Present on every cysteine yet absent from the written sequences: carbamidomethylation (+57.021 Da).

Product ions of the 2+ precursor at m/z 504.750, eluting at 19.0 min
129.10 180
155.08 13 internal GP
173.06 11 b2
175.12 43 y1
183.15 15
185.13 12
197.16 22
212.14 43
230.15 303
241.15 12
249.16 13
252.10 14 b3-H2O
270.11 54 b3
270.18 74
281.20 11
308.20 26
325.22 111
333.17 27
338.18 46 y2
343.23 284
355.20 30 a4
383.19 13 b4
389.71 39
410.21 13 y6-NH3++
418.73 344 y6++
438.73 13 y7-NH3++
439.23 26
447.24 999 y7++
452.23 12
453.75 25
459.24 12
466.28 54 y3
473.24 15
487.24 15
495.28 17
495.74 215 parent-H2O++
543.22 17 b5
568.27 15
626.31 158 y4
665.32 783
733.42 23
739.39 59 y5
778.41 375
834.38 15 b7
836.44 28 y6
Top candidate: DGPLCKYR
Est. probability: 99%
Mods: only the fixed ones; Formula: C43H69N13O13S; Calculated monoisotopic mass: 1007.4859 Da; Bonds covered: 7 of 7
Probably mixed in: TKLPEYTR, 2+, precursor 504.28. Ions: 230.15 (b2), 343.23 (b3), 439.23 (y3), 568.27 (y4), 665.32 (y5), 778.41 (y6)

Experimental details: Sample details: run type: standard. Precursor fragmentation: HCD. The peptides are synthetic standards.